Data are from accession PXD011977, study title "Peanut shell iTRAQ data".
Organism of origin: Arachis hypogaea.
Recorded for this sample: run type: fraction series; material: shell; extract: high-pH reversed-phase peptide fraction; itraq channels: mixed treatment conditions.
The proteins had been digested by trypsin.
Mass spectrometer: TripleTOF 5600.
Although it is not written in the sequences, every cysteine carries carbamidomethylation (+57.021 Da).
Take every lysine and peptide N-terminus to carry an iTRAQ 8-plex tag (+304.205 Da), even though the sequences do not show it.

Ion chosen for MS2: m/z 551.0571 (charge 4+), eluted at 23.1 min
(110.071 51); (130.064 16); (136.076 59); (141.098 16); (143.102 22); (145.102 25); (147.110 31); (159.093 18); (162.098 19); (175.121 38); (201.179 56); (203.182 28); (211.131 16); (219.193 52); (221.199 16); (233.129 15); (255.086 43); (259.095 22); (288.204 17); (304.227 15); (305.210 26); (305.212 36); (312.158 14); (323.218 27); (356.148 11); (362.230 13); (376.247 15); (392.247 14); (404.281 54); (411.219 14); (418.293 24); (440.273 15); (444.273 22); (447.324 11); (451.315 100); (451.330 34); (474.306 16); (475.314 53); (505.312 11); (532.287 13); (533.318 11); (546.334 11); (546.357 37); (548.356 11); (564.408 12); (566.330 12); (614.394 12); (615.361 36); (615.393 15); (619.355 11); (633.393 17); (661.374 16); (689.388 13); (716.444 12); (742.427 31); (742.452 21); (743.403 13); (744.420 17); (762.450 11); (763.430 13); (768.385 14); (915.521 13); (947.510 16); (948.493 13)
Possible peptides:
#1 VAASEAGGITQGIGAYK (highly likely)
Modified residues: only the fixed ones
Elemental formula: C83[13C]14H161N25[15N]2O30
Calculated monoisotopic mass: 2200.2313 Da
Mass error: -14.5 ppm
Matched intensity: 29%
Cleavages seen: 7 of 16
Stretches of unproven order: E5-G8, I9-I13, G14-Y16
Annotated peaks:
(110.071 51) ?; (130.064 16) ?; (136.076 59) Imm-Y; (141.098 16) ?; (143.102 22) ?; (145.102 25) ?; (147.110 31) ?; (159.093 18) ?; (162.098 19) ?; (175.121 38) ?; (201.179 56) ?; (203.182 28) ?; (211.131 16) ?; (219.193 52) ?; (221.199 16) ?; (233.129 15) ?; (255.086 43) ?; (259.095 22) ?; (288.204 17) ?; (304.227 15) ?; (305.210 26) ?; (305.212 36) intact tag; (312.158 14) ?; (323.218 27) ?; (356.148 11) ?; (362.230 13) ?; (376.247 15) ?; (392.247 14) ?; (404.281 54) b1; (411.219 14) ?; (418.293 24) ?; (440.273 15) ?; (444.273 22) ?; (447.324 11) a2; (451.315 100) y1; (451.330 34) ?; (474.306 16) ?; (475.314 53) b2; (505.312 11) ?; (532.287 13) ?; (533.318 11) ?; (546.334 11) ?; (546.357 37) b3; (548.356 11) ?; (564.408 12) ?; (566.330 12) ?; (614.394 12) ?; (615.361 36) ?; (615.393 15) ?; (619.355 11) y9-NH3^2+; (633.393 17) b4; (661.374 16) ?; (689.388 13) ?; (716.444 12) ?; (742.427 31) ?; (742.452 21) y4; (743.403 13) ?; (744.420 17) b5-H2O; (762.450 11) ?; (763.430 13) ?; (768.385 14) ?; (915.521 13) ?; (947.510 16) b8; (948.493 13) ?